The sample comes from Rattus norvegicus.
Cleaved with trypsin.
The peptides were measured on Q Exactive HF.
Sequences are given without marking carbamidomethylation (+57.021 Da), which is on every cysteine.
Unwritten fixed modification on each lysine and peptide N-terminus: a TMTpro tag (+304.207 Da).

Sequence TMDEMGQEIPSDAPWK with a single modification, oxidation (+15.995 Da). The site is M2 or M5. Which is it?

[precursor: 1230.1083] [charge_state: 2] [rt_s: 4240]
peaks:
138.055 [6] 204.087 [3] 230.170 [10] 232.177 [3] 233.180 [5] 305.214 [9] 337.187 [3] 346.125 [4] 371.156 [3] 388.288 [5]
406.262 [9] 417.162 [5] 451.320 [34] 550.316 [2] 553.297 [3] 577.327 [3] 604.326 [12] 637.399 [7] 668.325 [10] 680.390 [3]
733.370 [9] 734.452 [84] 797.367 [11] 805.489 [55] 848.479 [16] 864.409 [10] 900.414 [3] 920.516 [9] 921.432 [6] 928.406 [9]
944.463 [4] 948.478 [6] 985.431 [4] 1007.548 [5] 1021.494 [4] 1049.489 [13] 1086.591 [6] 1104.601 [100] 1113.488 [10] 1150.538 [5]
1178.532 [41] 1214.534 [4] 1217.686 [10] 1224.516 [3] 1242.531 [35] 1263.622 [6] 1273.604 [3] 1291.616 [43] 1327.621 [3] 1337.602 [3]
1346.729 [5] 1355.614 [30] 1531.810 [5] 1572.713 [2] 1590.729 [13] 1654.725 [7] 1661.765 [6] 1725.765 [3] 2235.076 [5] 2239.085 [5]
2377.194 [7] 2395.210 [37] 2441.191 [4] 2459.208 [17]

M2 bears the modification, and the peptide is TM[+15.9949]DEMGQEIPSDAPWK. For b2 at 553.297, b3 at 668.325 and b4 at 797.367, M2 gives a match and placement on M5 gives none.

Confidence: almost certain, 99%
Ions assigned:
| m/z | ion |
|---|---|
| 451.320 | y1 |
| 637.399 | y2 |
| 734.452 | y3 |
| 805.489 | y4 |
| 920.516 | y5 |
| 1007.548 | y6 |
| 1104.601 | y7 |
| 1217.686 | y8 |
| 1346.729 | y9 |
| 1531.810 | y11 |
| 406.262 | b1 |
| 553.297 | b2 |
| 668.325 | b3 |
| 797.367 | b4 |
| 928.406 | b5 |
| 985.431 | b6 |
| 1113.488 | b7 |
| 1242.531 | b8 |
| 1355.614 | b9 |
| 1654.725 | b12 |
| 1725.765 | b13 |
| 1086.591 | y7-H2O |
| 604.326 | b3-CH4SO |
| 733.370 | b4-CH4SO |
| 864.409 | b5-CH4SO |
| 921.432 | b6-CH4SO |
| 1049.489 | b7-CH4SO |
| 1178.532 | b8-CH4SO |
| 1224.516 | b8-H2O |
| 1291.616 | b9-CH4SO |
| 1337.602 | b9-H2O |
| 1590.729 | b12-CH4SO |
| 1661.765 | b13-CH4SO |
| 900.414 | a5 |
| 1214.534 | a8 |
| 1327.621 | a9 |
| 2459.208 | p |
| 371.156 | internal PSDA |
| 305.214 | whole tag |